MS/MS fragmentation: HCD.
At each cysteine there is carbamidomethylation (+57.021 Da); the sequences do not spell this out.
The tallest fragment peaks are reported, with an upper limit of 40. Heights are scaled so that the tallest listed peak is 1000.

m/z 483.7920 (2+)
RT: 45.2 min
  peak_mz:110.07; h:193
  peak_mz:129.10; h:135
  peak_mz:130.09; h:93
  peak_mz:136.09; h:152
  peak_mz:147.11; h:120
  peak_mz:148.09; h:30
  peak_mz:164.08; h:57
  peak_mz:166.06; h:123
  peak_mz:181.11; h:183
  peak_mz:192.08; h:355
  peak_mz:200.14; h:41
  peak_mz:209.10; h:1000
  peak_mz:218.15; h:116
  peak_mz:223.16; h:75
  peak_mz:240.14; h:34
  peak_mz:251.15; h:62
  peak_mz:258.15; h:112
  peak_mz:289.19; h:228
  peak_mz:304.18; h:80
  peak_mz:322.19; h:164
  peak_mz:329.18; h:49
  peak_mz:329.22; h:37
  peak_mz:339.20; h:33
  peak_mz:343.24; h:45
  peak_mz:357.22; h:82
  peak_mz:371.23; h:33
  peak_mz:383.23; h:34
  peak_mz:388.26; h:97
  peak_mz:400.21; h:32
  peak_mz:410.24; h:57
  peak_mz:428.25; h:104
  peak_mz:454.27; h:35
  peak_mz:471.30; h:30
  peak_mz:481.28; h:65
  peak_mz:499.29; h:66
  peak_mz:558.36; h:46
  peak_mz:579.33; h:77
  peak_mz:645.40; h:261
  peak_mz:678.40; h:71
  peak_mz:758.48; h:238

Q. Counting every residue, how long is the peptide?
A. Its length is 10 residues.

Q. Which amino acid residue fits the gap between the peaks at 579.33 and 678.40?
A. The gap amounts to 99.07; the matching residue is valine (V) at residue mass 99.07.

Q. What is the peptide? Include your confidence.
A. AHISGLVAAK, firm

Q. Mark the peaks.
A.
b2 209.10
y7 645.40
y8 758.48
y3 289.19
imm(H) 110.07
a2 181.11
b3 322.19
y1-H2O 129.10
y1 147.11
y2 218.15
int. ISG 258.15
y4 388.26
y1-NH3 130.09
int. SGLV 357.22
b3-H2O 304.18
b6 579.33
int. HI-CO 223.16
b7 678.40
int. HI 251.15
y6 558.36
y2-H2O 200.14
int. ISG-H2O 240.14
y4-NH3 371.23

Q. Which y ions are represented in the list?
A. y1, y2, y3, y4, y6, y7 and y8.

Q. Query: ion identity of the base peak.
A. m/z 209.10 is labelled b2, which refers to the first 2 residues (AH), charge 1+.

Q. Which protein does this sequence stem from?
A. Serine hydroxymethyltransferase, mitochondrial (SHMT2, P34897), residues 253 to 262.